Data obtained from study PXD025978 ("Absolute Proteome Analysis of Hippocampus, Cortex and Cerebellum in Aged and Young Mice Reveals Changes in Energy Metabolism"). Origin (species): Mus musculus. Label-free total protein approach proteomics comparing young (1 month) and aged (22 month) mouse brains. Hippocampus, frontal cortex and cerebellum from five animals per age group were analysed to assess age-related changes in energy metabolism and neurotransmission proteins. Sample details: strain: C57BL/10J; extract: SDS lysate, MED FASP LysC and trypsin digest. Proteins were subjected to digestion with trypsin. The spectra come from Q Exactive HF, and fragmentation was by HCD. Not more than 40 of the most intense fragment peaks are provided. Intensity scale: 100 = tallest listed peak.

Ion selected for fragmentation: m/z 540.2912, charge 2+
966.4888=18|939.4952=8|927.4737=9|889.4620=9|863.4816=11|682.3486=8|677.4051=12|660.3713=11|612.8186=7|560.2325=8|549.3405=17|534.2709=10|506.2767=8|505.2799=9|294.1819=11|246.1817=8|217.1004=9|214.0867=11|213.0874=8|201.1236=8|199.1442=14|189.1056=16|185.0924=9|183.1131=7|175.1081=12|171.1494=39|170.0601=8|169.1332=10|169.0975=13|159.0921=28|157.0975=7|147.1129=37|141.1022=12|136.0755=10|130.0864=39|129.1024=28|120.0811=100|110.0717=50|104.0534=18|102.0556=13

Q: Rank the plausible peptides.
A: ICWQAAIFK (prob. 0.99)

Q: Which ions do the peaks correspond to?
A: 120.0811: imm F, 129.1024: y1-18, 130.0864: y1-17, 147.1129: y1, 159.0921: imm W, 189.1056: a2, 217.1004: b2, 294.1819: y2, 549.3405: y5, 660.3713: y6-17, 677.4051: y6, 863.4816: y7, 966.4888: y8

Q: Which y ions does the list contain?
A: y1, y2, y5, y6, y7 and y8.

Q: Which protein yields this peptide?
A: Phosphatidylinositol 4-kinase alpha (Pi4ka, E9Q3L2), residues 1845 to 1853.

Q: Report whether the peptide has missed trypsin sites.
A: No site was missed.